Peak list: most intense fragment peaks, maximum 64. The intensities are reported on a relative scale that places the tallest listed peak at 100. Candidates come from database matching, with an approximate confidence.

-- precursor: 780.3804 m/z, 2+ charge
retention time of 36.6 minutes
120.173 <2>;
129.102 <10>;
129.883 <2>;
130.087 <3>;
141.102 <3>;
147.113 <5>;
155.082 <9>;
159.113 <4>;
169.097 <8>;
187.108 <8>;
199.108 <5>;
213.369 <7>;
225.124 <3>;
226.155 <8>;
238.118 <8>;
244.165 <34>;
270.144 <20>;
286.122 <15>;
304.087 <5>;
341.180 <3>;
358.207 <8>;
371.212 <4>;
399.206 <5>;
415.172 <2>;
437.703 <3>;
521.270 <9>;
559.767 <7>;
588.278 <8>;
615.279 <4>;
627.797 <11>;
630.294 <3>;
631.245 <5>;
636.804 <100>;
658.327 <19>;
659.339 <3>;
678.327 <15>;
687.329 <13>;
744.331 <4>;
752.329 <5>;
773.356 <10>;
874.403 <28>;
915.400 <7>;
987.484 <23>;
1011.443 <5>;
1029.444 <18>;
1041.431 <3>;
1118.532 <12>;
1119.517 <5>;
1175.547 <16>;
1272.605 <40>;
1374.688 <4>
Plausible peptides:
- VSTPGMLTDHYNPK | 99%
PTMs: none; Mass error: +0.8 ppm; Share of listed intensity explained: 83%; Precursor neutral mass: 1558.746 Da; Specificity: one end was not made by the enzyme; Order not shown by the fragments: V1-S2
Fragment matches:
120.173 <2> "n/a";
129.102 <10> "y1-H2O";
129.883 <2> "n/a";
130.087 <3> "y1-NH3";
141.102 <3> "n/a";
147.113 <5> "y1";
155.082 <9> "internal PG";
159.113 <4> "a2";
169.097 <8> "b2-H2O";
187.108 <8> "b2";
199.108 <5> "internal TP";
213.369 <7> "n/a";
225.124 <3> "n/a";
226.155 <8> "y2-H2O";
238.118 <8> "n/a";
244.165 <34> "y2";
270.144 <20> "b3-H2O";
286.122 <15> "internal PGM";
304.087 <5> "n/a";
341.180 <3> "y3-NH3";
358.207 <8> "y3";
371.212 <4> "n/a";
399.206 <5> "internal PGML";
415.172 <2> "internal HYN";
437.703 <3> "y7²⁺";
521.270 <9> "y4";
559.767 <7> "y9²⁺";
588.278 <8> "y10²⁺";
615.279 <4> "internal PGMLTD";
627.797 <11> "y11-H2O²⁺";
630.294 <3> "n/a";
631.245 <5> "n/a";
636.804 <100> "y11²⁺";
658.327 <19> "y5";
659.339 <3> "n/a";
678.327 <15> "y12-H2O²⁺";
687.329 <13> "y12²⁺";
744.331 <4> "n/a";
752.329 <5> "n/a";
773.356 <10> "y6";
874.403 <28> "y7";
915.400 <7> "n/a";
987.484 <23> "y8";
1011.443 <5> "n/a";
1029.444 <18> "n/a";
1041.431 <3> "n/a";
1118.532 <12> "y9";
1119.517 <5> "n/a";
1175.547 <16> "y10";
1272.605 <40> "y11";
1374.688 <4> "n/a"

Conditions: Origin (species): Maribacter sp. MAR_2009_72. Sample details: strain: MAR_2009_72 (DSM 29384); material: cells; medium: HaHa_100V with 0.3 g/L casamino acids; treatment: galactose; dose: 2 g/L; time: harvest at OD600 0.25. Digested with trypsin. The instrument in this experiment was Q Exactive HF; ions were fragmented by HCD.